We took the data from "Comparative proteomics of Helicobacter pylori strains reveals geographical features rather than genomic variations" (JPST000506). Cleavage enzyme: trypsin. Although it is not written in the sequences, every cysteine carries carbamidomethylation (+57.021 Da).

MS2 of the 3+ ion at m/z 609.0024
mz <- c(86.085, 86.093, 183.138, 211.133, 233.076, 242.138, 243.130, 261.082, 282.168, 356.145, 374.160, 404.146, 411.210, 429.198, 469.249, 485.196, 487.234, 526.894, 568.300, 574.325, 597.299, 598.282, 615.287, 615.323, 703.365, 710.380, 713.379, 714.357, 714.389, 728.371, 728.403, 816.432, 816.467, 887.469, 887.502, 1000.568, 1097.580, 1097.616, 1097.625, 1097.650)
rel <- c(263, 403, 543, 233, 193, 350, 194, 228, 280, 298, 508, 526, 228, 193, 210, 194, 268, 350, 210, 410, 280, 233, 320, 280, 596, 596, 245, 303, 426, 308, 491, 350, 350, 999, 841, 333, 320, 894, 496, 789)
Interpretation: EMLLQIPIALEWLQK
Match confidence: 99%
Alternative assignments: n/a
Formula: C86H141N19O22S | Calculated monoisotopic mass: 1824.0219 Da | Precursor error: -20.0 ppm | Intensity explained: 33% | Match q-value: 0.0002 | Organism: Helicobacter pylori | Observed mass: 1823.985 Da | Order not fixed by the main ion series: E1-Q5, W12-K15
Ions assigned:
mz,ion
469.25,b4-H2O
574.33,y4
597.30,b5-H2O
598.28,b5-NH3
615.32,b5
703.37,y5
710.38,b6-H2O
728.40,b6
816.47,y6
887.50,y7
1000.57,y8
1097.63,y9